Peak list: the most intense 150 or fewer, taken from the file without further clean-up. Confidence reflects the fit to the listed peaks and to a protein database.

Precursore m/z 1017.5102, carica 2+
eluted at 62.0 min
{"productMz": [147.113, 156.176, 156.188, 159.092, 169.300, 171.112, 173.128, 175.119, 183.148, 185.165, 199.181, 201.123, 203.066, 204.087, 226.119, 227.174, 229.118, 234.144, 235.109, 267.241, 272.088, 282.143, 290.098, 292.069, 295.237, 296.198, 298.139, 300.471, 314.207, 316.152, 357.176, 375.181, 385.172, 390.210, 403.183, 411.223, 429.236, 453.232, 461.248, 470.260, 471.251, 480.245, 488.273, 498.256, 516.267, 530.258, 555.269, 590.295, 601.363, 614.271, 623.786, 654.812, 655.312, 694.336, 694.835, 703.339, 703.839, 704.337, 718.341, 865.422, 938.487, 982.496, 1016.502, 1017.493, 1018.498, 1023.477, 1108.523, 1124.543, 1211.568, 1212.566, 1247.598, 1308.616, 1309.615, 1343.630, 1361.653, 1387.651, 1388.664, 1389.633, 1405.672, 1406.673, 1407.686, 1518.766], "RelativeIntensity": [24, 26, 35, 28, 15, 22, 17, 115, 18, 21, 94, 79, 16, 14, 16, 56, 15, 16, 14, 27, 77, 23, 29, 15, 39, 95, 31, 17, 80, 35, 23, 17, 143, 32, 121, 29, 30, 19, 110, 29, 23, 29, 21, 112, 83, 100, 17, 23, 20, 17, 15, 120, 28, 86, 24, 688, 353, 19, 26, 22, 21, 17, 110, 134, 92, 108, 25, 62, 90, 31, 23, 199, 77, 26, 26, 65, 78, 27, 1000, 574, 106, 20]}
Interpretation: LLSDSLPPSTGTFQEAQSR (confidence 0.99)
Matched intensity: 79%
Bonds covered: 15 of 18
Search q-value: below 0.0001
Source protein: Talin-1 (TLN1, Q9Y490)
Position in protein: 1223-1241
Organism: Homo sapiens
Annotated peaks: y13 1405.672, y13++ 703.339, y13 isotope 1406.673, y13++ isotope 703.839, y12 1308.616, int(LSDS) 403.183, y12++ 654.812, y1 175.119, b5-H2O 498.256, y4 461.248, y9 1023.477, y13 2nd isotope 1407.686, b3-H2O 296.198, a2 199.181, y11 1211.568, y13-H2O++ 694.336, b5 516.267, b3 314.207, int(LS) 201.123, y13-NH3 1388.664, int(SDS-H2O) 272.088, y12 isotope 1309.615, y13-H2O 1387.651, y10 1124.543, b2 227.174, int(LSD) 316.152, y3 390.210, y11 isotope 1212.566, int(LSD-H2O) 298.139, b4 429.236, b4-H2O 411.223, int(SDS) 290.098, y12++ isotope 655.312, y6 718.341, y13-H2O++ isotope 694.835, y5 590.295, int(PPS) 282.143, y7 865.422, a5 488.273, y14 1518.766, y13++ 2nd isotope 704.337, int(LS-CO) 173.128, int(SD) 203.066

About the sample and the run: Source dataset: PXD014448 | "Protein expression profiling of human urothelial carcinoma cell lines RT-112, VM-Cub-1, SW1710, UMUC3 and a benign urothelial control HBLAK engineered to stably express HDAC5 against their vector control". Taxon: Homo sapiens. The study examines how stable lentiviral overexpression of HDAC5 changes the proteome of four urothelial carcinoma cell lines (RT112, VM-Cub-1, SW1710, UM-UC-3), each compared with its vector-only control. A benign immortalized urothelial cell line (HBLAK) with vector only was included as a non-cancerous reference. Conditions of this sample: strain: UM-UC-3; material: cultured cells; genotype: empty vector control; health: urothelial carcinoma; medium: DMEM GlutaMAX with 10% fetal calf serum. The protein sample was treated with trypsin for digestion. The peptide ions were fragmented by HCD; the mass spectrometer was Q Exactive.